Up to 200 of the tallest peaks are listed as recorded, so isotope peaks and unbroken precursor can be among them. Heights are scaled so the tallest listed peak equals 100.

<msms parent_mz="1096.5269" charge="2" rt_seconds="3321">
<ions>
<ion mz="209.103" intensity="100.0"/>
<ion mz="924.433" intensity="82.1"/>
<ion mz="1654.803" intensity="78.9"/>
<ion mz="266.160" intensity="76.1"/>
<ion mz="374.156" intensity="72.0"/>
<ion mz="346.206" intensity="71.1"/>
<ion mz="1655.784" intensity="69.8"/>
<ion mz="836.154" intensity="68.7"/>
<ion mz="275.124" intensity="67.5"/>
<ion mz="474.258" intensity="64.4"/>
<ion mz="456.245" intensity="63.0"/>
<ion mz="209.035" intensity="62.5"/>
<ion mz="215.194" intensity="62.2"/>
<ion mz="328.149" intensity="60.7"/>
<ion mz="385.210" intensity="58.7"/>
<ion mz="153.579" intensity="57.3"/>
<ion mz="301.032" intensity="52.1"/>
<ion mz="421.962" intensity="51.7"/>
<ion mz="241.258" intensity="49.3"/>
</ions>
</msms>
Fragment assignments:
y4	346.206
b2	266.160
b4	474.258
y16-64	1654.803
b3-18	385.210
b4-18	456.245
Peptide call: KHHAPYGVFEGM(ox)TIFDAGAK (toss-up)
Precursor neutral mass: 2191.039 Da

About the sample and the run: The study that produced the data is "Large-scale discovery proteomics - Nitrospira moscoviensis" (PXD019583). The biological source of the sample is Nitrospira moscoviensis. Recorded for this sample: run type: fraction series; strain: M-1; genome: NZ_CP011801.1; material: cells; medium: NOB mineral salts medium with nitrite; setting: membrane bioreactor, steady state; extract: soluble protein fraction, high pH reversed-phase fractionated; fraction: high pH fraction 6. The enzyme used for digestion was trypsin. Data were collected on Q Exactive.